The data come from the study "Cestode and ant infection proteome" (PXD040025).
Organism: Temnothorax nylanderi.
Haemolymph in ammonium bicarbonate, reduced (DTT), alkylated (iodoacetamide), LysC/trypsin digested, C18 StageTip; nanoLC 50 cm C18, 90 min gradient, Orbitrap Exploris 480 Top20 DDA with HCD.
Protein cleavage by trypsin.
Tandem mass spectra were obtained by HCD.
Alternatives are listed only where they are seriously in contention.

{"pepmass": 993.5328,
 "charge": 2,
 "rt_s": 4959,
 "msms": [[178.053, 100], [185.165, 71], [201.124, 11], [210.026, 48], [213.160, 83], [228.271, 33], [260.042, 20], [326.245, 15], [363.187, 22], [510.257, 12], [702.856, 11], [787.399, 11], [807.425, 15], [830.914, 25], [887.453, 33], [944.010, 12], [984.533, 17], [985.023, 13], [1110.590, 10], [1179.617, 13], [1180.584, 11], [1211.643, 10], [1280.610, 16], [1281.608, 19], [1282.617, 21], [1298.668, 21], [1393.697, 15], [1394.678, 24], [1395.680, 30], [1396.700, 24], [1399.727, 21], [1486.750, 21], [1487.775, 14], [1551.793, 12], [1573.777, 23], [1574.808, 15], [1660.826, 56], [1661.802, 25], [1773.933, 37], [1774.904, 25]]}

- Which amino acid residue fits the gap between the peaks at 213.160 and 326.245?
  gap=113.085; residue=leucine or isoleucine (L/I); residue mass=113.084

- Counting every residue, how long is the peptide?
  It contains 18 residues.

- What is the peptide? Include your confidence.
  1. VILSSSTSTFRPSLFSEK (almost certain)

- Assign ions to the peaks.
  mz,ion
363.187,y3
510.257,y4
807.425,y7
1110.590,y9
1211.643,y10
1298.668,y11
1399.727,y12
1486.750,y13
1573.777,y14
787.399,y14++
1660.826,y15
830.914,y15++
1773.933,y16
887.453,y16++
944.010,y17++
213.160,b2
326.245,b3
1179.617,b11
185.165,a2
984.533,prec-H2O++
985.023,prec-NH3++
201.124,internal LS

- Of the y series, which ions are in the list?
  y3, y4, y7, y9, y10, y11, y12, y13, y14, y15, y16 and y17.

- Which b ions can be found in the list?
  b2, b3 and b11.

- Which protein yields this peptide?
  Lambda-crystallin homolog (LOC112455516, A0A6J1PV96, Temnothorax curvispinosus), residues 116 to 133 (shared; other genes: 1).

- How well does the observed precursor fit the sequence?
  The deviation from the calculated m/z of 993.5308 is +2.1 ppm.